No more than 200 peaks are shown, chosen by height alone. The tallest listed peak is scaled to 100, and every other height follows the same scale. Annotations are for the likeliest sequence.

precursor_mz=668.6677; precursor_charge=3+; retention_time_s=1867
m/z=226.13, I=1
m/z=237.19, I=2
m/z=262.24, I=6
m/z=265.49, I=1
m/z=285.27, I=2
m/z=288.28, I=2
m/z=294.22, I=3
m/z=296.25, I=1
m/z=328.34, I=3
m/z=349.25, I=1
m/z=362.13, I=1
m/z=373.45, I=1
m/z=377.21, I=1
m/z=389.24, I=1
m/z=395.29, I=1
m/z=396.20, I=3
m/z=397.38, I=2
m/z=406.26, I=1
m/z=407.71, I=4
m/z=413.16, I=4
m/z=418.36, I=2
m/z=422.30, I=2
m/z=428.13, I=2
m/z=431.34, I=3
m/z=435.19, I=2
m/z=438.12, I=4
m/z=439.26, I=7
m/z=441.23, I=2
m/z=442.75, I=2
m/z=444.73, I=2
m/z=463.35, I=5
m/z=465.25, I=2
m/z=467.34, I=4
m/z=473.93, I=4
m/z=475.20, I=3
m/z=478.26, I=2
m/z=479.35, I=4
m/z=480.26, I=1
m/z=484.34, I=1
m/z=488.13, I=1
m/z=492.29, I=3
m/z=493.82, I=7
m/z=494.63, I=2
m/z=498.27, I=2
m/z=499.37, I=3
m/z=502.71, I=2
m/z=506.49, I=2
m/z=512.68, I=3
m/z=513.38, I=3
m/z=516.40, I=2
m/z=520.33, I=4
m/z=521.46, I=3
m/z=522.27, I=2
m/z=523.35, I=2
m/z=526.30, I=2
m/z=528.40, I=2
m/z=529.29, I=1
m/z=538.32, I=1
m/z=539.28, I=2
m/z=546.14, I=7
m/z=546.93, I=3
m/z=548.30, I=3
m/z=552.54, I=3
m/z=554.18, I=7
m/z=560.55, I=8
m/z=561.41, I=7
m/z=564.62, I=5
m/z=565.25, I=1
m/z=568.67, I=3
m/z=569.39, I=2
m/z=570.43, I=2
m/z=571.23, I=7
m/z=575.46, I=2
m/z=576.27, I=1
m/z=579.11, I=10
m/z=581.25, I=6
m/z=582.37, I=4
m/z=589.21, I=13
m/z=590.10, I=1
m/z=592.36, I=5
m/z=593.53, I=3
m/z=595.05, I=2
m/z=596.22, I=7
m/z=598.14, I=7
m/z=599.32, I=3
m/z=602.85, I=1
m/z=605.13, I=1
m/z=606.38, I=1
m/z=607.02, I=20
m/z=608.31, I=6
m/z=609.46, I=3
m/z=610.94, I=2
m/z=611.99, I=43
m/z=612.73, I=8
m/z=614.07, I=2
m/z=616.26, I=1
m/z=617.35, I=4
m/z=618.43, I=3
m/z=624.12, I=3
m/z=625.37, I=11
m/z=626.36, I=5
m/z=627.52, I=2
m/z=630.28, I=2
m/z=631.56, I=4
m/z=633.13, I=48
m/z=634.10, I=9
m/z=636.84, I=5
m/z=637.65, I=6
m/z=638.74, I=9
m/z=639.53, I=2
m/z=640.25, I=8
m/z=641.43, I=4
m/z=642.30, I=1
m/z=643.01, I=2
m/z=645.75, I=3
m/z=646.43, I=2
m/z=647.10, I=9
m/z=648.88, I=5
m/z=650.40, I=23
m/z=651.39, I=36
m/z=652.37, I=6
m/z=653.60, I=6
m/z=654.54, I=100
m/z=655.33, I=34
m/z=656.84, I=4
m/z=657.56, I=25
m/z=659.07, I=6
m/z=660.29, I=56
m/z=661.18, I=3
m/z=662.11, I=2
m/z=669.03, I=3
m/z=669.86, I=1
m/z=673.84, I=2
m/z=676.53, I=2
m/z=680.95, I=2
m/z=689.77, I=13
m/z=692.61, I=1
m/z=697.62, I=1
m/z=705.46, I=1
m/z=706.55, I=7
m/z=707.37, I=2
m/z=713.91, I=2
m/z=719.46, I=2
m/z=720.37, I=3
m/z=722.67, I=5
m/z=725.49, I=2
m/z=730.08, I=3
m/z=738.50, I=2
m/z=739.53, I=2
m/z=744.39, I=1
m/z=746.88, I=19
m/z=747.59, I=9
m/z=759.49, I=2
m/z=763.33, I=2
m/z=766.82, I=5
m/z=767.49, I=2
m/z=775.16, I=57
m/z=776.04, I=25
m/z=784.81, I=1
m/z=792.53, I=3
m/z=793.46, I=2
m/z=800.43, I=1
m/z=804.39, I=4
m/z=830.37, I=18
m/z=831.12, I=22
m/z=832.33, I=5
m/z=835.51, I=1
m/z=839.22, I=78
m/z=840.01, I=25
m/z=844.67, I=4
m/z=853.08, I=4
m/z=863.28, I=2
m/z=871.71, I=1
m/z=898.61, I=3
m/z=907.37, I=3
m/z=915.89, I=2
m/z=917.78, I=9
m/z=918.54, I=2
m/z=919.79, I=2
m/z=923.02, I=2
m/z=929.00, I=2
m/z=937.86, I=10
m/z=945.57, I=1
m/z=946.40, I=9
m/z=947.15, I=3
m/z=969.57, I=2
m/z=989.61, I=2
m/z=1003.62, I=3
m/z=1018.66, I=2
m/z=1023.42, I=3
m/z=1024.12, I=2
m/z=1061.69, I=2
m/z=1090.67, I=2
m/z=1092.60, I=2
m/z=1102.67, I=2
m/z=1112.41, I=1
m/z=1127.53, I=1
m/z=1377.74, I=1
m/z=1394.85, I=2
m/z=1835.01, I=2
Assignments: 431.34 is y3 +QKR, 502.71 is y9^2, 633.13 is y12^2 +SSS, 689.77 is y13^2 +L, 746.88 is y14^2 +N, 775.16 is y15^2 +G, 839.22 is y16^2 +Q, 917.78 is y17^2 +R, 611.99 is y17^3, 946.40 is y18^2 +G, 830.37 is y16-H2O^2, 608.31 is b6-H2O, 609.46 is b6-H2O 13C
Hits:
* LGRQGNLSSSGN[Deamidated]QEGSQKR, probability 35%
* LGRQGN[Deamidated]LSSSGNQEGSQKR, probability 10%
* LGRQGNLSSSGNQ[Deamidated]EGSQKR, probability 5%
* something unlisted, probability 50%
The site of the modification is ambiguous.

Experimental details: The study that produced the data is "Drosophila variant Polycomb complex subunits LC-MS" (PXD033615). The sample derives from Drosophila melanogaster. Peptides were produced with trypsin as the protease. Fragmented using CID. Fragment m/z values are accurate only to about 0.5.